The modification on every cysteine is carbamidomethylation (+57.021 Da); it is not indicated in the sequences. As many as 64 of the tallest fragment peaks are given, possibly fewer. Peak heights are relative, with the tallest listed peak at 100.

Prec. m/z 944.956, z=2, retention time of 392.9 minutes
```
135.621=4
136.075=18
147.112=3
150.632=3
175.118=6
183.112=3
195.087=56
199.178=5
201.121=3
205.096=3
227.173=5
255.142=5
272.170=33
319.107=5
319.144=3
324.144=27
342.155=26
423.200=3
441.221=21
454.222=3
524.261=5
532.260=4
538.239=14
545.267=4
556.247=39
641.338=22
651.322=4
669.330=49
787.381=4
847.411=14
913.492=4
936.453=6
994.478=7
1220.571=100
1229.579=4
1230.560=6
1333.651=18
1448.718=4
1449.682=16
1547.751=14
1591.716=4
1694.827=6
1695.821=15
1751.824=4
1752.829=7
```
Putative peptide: HGFVDIPEFPFAMEPR - 0.99
Modifications: none | Chemical formula: C89H125N21O23S | Matched intensity: 78% | Measured neutral mass: 1887.897 Da | Stretches of unproven order: P7-E8, P10-A12, M13-E14
What each peak is:
175.118: y1
195.087: b2
205.096: internal GF
255.142: y2-NH3
272.170: y2
324.144: b3-H2O
342.155: b3
441.221: b4
532.260: y4
538.239: b5-H2O
556.247: b5
641.338: a6
651.322: b6-H2O
669.330: b6
847.411: y7
994.478: y8
1220.571: y10
1333.651: y11
1547.751: y13
1694.827: y14
1751.824: y15
1752.829: y15 iso1

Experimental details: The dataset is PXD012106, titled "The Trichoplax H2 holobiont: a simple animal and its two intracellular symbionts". The specimen is from Trichoplax sp. H2. Conditions of this sample: material: whole animals. Proteolysis: trypsin. Spectra were acquired by HCD fragmentation; the instrument was Q Exactive.